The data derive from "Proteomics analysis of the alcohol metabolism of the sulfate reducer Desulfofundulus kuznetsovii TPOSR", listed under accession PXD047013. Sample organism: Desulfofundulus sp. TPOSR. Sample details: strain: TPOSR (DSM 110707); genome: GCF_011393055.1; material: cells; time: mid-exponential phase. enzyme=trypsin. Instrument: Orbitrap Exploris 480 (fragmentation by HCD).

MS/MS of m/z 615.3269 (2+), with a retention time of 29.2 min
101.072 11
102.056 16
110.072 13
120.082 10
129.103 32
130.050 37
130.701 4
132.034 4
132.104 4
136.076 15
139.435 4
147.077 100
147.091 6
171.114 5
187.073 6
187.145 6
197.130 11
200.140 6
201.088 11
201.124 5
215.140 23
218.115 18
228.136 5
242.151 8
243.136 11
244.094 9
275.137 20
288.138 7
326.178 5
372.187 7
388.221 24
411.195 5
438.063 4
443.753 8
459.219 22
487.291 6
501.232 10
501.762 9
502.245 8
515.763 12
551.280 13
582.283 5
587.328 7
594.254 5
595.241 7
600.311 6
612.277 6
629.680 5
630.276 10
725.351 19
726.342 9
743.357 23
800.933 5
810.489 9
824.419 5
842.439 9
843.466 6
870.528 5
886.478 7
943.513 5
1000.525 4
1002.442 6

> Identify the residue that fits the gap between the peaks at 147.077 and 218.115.
It works out to 71.038, which fits alanine (A) (residue mass 71.037).

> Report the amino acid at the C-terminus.
Glutamine (Q)

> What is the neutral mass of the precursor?
It is 1228.639 Da, since (m/z − 1.00728) × 2 gives that value.

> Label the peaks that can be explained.
y(1) = 147.077; y(2) = 218.115; y(3) = 275.137; y(4) = 388.221; y(5) = 487.291; b(2) = 243.136; b(6) = 630.276; b(7) = 743.357; b(8) = 842.439; y(1)-17 = 130.050; y(2)-17 = 201.088; b(4)-18 = 411.195; b(7)-18 = 725.351; b(7)-17 = 726.342; b(8)-18 = 824.419; a(1) = 102.056; a(2) = 215.140; internal LG = 171.114; internal EG = 187.073; internal NI-28 = 200.140; internal NI = 228.136; internal LGA = 242.151; imm. Q = 101.072

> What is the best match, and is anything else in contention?
ELEGSNIVLGAQ - confident, 99%

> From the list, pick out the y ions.
y1, y2, y3, y4 and y5.

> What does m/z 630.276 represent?
Ion b(6) is the peak at m/z 630.276: the first 6 residues (ELEGSN), charge 1+.

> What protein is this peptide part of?
Triosephosphate isomerase (tpiA, A0A1M6C4Q7, Desulfofundulus thermosubterraneus), residues 53 to 64.

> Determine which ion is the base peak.
At m/z 147.077 the ion is y(1), which denotes the last residue (Q), charge 1+.